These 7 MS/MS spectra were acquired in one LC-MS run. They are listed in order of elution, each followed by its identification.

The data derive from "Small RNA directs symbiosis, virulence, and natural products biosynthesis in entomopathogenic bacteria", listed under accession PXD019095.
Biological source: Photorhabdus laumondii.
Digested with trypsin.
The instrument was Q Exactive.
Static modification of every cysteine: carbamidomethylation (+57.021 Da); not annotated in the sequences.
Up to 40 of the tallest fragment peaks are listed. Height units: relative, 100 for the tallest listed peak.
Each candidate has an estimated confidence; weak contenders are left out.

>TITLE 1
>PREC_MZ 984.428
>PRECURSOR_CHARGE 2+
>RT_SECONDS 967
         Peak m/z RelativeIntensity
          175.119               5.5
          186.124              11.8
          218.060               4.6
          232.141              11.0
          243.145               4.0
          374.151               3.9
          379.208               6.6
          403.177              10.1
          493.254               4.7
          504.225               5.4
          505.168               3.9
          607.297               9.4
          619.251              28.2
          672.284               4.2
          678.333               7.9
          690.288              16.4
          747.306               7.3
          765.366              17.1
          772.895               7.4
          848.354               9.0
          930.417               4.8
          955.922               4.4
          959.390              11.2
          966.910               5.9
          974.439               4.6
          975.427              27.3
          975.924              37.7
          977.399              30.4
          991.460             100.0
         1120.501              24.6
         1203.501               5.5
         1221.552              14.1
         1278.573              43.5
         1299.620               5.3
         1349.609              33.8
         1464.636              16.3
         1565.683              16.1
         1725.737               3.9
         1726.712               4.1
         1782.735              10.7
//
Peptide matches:
1) GKGCTDAGTEPESANNFGR, probability 0.99
Intensity explained: 93%; Source protein: Killer protein of pyocin s3 (GPY51_13220, A0A6L9JLV3); Protein's organism: Photorhabdus laumondii; Neutral mass: 1966.841 Da
Fragment ions: 175.119 (y1); 186.124 (b2); 218.060 (int. GC); 232.141 (y2); 243.145 (b3); 379.208 (y3); 403.177 (b4); 493.254 (y4); 504.225 (b5); 607.297 (y5); 619.251 (b6); 672.284 (b7-H2O); 678.333 (y6); 690.288 (b7); 747.306 (b8); 765.366 (y7); 848.354 (b9); 955.922 (y18(2+)); 959.390 (b10-H2O); 974.439 (y9-NH3); 975.427 (prec-H2O(2+)); 975.924 (prec-NH3(2+)); 977.399 (b10); 991.460 (y9); 1120.501 (y10); 1203.501 (b12); 1221.552 (y11); 1278.573 (y12); 1349.609 (y13); 1464.636 (y14); 1565.683 (y15); 1782.735 (y17)

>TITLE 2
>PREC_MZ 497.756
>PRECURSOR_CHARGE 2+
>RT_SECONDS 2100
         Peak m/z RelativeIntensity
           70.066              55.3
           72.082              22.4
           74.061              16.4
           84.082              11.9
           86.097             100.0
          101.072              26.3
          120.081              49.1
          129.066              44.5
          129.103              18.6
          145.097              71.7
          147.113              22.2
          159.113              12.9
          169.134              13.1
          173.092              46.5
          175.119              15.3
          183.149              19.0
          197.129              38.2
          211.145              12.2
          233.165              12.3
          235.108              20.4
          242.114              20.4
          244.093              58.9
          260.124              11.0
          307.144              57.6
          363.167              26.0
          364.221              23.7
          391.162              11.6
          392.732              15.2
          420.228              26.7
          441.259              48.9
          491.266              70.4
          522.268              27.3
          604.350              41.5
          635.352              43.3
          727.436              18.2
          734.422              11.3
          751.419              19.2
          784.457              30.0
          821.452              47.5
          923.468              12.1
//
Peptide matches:
1) AGDFIALCK, probability 0.99
Intensity explained: 48%; Source protein: Uroporphyrinogen decarboxylase (hemE, Q7N960); Protein's organism: Photorhabdus laumondii; Neutral mass: 993.497 Da
Fragment ions: 84.082 (immonium K-NH3); 86.097 (immonium L/I); 101.072 (a2); 120.081 (immonium F); 129.066 (b2); 129.103 (y1-H2O); 147.113 (y1); 244.093 (b3); 307.144 (y2); 363.167 (a4); 391.162 (b4); 420.228 (y3); 491.266 (y4); 604.350 (y5); 751.419 (y6); 923.468 (y8)
Further peaks fit a co-eluting peptide: TASVLAFER [z=2] - 173.092 (b2); 175.119 (y1); 260.124 (b3); 522.268 (y4); 635.352 (y5); 734.422 (y6); 821.452 (y7)

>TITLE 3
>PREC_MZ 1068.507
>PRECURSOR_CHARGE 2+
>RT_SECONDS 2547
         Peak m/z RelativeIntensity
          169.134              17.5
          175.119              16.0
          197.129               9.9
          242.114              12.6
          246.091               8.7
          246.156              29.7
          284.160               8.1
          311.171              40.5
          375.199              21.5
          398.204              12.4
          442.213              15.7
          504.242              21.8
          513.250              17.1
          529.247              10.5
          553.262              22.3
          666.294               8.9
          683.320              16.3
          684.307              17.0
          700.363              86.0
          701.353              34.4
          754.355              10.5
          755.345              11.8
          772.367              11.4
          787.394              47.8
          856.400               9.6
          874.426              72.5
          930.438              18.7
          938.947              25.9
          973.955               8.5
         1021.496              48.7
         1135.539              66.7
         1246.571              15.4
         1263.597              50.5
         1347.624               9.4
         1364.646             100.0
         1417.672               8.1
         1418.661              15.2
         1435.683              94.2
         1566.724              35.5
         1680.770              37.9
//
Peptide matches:
1) ATSPVNMATQNFSSPVEEAR, probability 0.99
Intensity explained: 93%; Source protein: Killer protein of pyocin s3 (GPY51_16160, A0A6L9JUP4); Protein's organism: Photorhabdus laumondii; Neutral mass: 2134.999 Da
Fragment ions: 169.134 (int. PV-CO); 175.119 (y1); 197.129 (int. PV); 242.114 (b3-H2O); 246.091 (int. NM); 246.156 (y2); 284.160 (int. SPV); 311.171 (int. PVN); 375.199 (y3); 398.204 (int. SPVN); 442.213 (int. PVNM); 504.242 (y4); 513.250 (int. PVNMA); 553.262 (b6-NH3); 683.320 (b7-H2O); 684.307 (b7-NH3); 700.363 (y6); 754.355 (b8-H2O); 755.345 (b8-NH3); 772.367 (b8); 787.394 (y7); 874.426 (y8); 930.438 (y17-NH3(2+)); 938.947 (y17(2+)); 973.955 (y18-NH3(2+)); 1021.496 (y9); 1135.539 (y10); 1246.571 (y11-NH3); 1263.597 (y11); 1347.624 (y12-NH3); 1364.646 (y12); 1417.672 (y13-H2O); 1435.683 (y13); 1566.724 (y14); 1680.770 (y15)

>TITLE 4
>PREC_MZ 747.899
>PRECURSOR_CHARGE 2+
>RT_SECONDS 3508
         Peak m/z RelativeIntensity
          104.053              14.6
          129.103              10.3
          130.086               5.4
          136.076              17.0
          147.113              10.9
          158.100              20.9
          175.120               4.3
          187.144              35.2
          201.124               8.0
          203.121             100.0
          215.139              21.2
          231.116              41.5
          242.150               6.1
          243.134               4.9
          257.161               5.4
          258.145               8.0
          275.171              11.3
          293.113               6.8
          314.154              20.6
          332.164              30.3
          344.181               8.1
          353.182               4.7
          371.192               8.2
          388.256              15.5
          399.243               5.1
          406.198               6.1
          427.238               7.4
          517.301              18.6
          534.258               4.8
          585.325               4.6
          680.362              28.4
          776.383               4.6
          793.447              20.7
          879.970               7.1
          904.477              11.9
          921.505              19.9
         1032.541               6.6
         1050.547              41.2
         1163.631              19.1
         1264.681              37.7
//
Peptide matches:
1) MVTLEQLYELQK, probability 0.99
Intensity explained: 93%; Source protein: tRNA pseudouridine synthase B (truB, Q7MAY1); Protein's organism: Photorhabdus laumondii; Neutral mass: 1493.783 Da
Fragment ions: 104.053 (immonium M); 129.103 (y1-H2O); 130.086 (y1-NH3); 136.076 (immonium Y); 147.113 (y1); 187.144 (int. TL-CO); 201.124 (int. VT); 203.121 (a2); 215.139 (int. TL); 231.116 (b2); 242.150 (int. QL); 243.134 (int. LE); 257.161 (y2-H2O); 258.145 (y2-NH3); 275.171 (y2); 293.113 (int. YE); 314.154 (b3-H2O); 332.164 (b3); 344.181 (int. TLE); 353.182 (int. LEQ-H2O); 371.192 (int. LEQ); 388.256 (y3); 406.198 (int. LYE); 427.238 (b4-H2O); 517.301 (y4); 534.258 (int. EQLY); 680.362 (y5); 793.447 (y6); 904.477 (y7-NH3); 921.505 (y7); 1032.541 (y8-H2O); 1050.547 (y8); 1163.631 (y9); 1264.681 (y10)

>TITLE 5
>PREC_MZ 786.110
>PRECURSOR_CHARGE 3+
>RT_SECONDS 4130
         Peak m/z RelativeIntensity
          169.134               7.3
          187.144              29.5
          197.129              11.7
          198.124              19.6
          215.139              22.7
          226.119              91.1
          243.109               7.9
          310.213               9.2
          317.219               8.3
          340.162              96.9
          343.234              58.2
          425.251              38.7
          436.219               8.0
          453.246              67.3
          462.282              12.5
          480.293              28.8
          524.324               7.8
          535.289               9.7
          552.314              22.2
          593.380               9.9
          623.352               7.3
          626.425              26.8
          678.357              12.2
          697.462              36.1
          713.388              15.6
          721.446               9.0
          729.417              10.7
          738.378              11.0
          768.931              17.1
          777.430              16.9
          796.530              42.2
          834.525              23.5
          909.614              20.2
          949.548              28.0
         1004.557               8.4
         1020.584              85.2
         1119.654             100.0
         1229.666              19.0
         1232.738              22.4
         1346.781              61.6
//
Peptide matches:
1) TIIGDNVFVGSDTQLVAPVIVAK, probability 0.90
Intensity explained: 19%; Source protein: Bifunctional protein GlmU (glmU, Q7NA96); Protein's organism: Photorhabdus laumondii; Neutral mass: 2355.308 Da
Fragment ions: 187.144 (a2); 197.129 (b2-H2O); 215.139 (b2); 310.213 (b3-H2O); 317.219 (y3); 626.425 (y6); 697.462 (y7); 713.388 (b7); 796.530 (y8); 909.614 (y9)

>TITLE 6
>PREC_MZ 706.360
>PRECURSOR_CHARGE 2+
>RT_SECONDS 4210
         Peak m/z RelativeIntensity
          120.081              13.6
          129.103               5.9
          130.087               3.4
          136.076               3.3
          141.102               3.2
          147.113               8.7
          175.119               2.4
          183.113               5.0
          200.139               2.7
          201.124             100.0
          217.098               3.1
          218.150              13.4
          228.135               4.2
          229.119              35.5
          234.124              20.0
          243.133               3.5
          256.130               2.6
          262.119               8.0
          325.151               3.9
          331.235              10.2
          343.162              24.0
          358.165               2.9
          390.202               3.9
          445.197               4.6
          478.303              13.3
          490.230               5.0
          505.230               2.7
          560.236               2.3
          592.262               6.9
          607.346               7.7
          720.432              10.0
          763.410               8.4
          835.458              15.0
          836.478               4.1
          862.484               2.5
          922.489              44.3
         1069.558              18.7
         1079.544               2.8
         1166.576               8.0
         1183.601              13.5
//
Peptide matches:
1) DLNFSDLEFLAK, probability 0.99
Intensity explained: 90%; Source protein: Uncharacterized protein (GPY51_18325, A0A6L9JPH8); Protein's organism: Photorhabdus laumondii; Neutral mass: 1410.705 Da
Fragment ions: 120.081 (immonium F); 129.103 (y1-H2O); 130.087 (y1-NH3); 147.113 (y1); 200.139 (y2-H2O); 201.124 (a2); 218.150 (y2); 228.135 (int. LN); 229.119 (b2); 234.124 (int. NF-CO); 243.133 (int. LE); 262.119 (int. NF); 325.151 (b3-H2O); 331.235 (y3); 343.162 (b3); 358.165 (int. DLE); 390.202 (int. LEF); 445.197 (int. SDLE); 478.303 (y4); 490.230 (b4); 505.230 (int. DLEF); 560.236 (b5-NH3); 607.346 (y5); 720.432 (y6); 835.458 (y7); 922.489 (y8); 1069.558 (y9); 1166.576 (y10-NH3); 1183.601 (y10)

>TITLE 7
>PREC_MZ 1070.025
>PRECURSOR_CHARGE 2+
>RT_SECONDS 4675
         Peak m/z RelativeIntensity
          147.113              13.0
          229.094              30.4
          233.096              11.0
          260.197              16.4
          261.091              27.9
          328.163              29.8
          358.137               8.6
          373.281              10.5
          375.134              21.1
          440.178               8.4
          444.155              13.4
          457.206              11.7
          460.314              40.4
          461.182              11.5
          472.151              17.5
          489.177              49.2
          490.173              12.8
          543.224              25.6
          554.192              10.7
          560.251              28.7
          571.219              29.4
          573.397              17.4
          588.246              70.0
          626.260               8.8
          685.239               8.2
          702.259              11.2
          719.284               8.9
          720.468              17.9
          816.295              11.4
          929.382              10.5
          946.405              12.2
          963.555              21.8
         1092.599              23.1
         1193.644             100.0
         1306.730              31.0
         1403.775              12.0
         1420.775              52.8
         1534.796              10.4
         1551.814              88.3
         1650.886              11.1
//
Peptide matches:
1) MENNVMNITENEFLSLIK, probability 0.99
Intensity explained: 90%; Source protein: Bacteriocin immunity protein (GPY51_16180, A0A6L9JRJ9); Protein's organism: Photorhabdus laumondii; Neutral mass: 2138.035 Da
Fragment ions: 147.113 (y1); 229.094 (int. NN); 233.096 (a2); 260.197 (y2); 261.091 (b2); 328.163 (int. NNV); 358.137 (int. ENN); 373.281 (y3); 375.134 (b3); 457.206 (int. ENNV); 460.314 (y4); 461.182 (a4); 472.151 (b4-NH3); 489.177 (b4); 490.173 (b4+i); 560.251 (a5); 571.219 (b5-NH3); 573.397 (y5); 588.246 (b5); 702.259 (b6-NH3); 719.284 (b6); 720.468 (y6); 816.295 (b7-NH3); 929.382 (b8-NH3); 963.555 (y8); 1092.599 (y9); 1193.644 (y10); 1306.730 (y11); 1420.775 (y12); 1534.796 (y13-NH3); 1551.814 (y13); 1650.886 (y14)